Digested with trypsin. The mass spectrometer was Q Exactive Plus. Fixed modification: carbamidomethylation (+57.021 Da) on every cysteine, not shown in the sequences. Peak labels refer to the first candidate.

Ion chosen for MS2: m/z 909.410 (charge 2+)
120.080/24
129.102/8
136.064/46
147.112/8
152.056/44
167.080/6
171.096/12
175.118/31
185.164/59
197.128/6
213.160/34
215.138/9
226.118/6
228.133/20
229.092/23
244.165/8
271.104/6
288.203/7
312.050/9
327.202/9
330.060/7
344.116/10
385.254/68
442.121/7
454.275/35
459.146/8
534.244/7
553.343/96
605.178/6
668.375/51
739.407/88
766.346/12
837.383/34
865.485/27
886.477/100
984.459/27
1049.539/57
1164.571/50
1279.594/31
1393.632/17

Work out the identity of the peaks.
y1+ +R (175.118), y2+ +L (288.203), y3+ +P (385.254), y6+ +DVS(+79.97) (766.346), y7+ +A (837.383), y8+ +F (984.459), b2+ +VL (213.160), b3+ +N (327.202), y4-H3PO4+ (454.275), y4-H2O+ (534.244), y5-H3PO4+ (553.343), y6-H3PO4+ (668.375), y7-H3PO4+ (739.407), y8-H3PO4+ (886.477), y9-H3PO4+ (1049.539), y10-H3PO4+ (1164.571), y11-H3PO4+ (1279.594), y12-H3PO4+ (1393.632), a2+ (185.164), internal-LN (228.133), internal-NN (229.092), internal-NND (344.116), internal-NNDD (459.146), imm F (120.080)

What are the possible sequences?
  VLNNDDYFADVS(+79.97)PLR (very high)

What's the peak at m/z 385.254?
m/z: 385.254 | Ion: y3+ | Description: the last 3 residues (PLR), charge 1+